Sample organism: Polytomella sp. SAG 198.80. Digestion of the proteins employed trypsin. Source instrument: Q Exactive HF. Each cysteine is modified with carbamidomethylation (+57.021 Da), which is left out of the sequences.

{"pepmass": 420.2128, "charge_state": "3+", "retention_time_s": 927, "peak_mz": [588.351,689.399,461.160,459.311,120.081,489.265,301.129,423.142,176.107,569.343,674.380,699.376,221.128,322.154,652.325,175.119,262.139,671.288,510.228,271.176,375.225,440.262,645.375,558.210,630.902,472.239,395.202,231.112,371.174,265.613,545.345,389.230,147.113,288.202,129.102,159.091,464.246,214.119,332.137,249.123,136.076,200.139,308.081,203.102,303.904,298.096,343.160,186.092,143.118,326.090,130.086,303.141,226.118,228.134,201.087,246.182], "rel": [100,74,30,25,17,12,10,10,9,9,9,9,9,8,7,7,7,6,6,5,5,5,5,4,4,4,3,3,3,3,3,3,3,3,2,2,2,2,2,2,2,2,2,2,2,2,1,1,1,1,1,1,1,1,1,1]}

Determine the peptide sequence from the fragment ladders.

The precursor is at m/z 420.2128, its charge is 3+, and its neutral mass is 1257.617 Da.

y series, read from the C-terminus, starting from water plus a proton (19.018):
y1 147.113: +128.095 = K
y2 262.139: +115.026 = D
y3 375.225: +113.086 = L/I
y4 489.265: +114.040 = N
Remaining mass between the last y ion and MH+: 769.36 = a stretch that the mass alone does not identify

b series, read from the N-terminus, starting from a proton (1.007):
b2 301.129: +300.122 = possibly H + Y, or N + W
b3 461.160: +160.031 = C(+57.02)
b4 558.210: +97.050 = P
b5 671.288: +113.078 = L/I

Joining the ladders at b 671.288 and y 489.265: 99.08 = V

From these steps alone: (300.122 Da)CPLVNLDK. Leu and Ile weigh the same, so both are written L.

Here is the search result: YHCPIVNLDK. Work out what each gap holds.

300.122: YH, 300.122 by calculation
Its calculated mass is 1257.618 Da, and the precursor gives 1257.617.

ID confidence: 99%
Fragment assignments: 129.102 -> y1-H2O, 130.086 -> y1-NH3, 136.076 -> imm. Y, 147.113 -> y1, 262.139 -> y2, 301.129 -> b2, 375.225 -> y3, 461.160 -> b3, 472.239 -> y4-NH3, 489.265 -> y4, 558.210 -> b4, 671.288 -> b5